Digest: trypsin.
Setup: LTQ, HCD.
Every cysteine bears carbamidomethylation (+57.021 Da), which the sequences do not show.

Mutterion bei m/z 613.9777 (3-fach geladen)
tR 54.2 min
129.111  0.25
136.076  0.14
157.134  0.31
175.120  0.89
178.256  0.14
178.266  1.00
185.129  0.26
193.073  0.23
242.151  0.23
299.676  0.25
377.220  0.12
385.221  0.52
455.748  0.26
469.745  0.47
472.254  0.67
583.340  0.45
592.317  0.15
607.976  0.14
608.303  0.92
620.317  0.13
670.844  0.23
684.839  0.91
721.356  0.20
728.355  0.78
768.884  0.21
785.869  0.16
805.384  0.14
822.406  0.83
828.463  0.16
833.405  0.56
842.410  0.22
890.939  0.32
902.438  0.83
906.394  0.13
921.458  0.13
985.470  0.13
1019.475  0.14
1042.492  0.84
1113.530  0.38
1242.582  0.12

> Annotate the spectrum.
| m/z | ion |
|---|---|
| 175.120 | y1 |
| 299.676 | b5 2+ |
| 385.221 | b3 |
| 469.745 | b8 2+ |
| 472.254 | y4 |
| 607.976 | p-H2O 3+ |
| 608.303 | p-NH3 3+ |
| 620.317 | b11 2+ |
| 684.839 | b12 2+ |
| 728.355 | y13 2+ |
| 768.884 | b14 2+ |
| 785.869 | y14 2+ |
| 805.384 | y7 |
| 833.405 | b15 2+ |
| 842.410 | y15 2+ |
| 902.438 | y8 |
| 921.458 | b8-NH3 |
| 1242.582 | y11 |

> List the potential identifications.
RLDGRPNEPGFEPAER
Assignment confidence: very high

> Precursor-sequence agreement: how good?
Since the calculated m/z is 613.9747, the error works out to +4.8 ppm.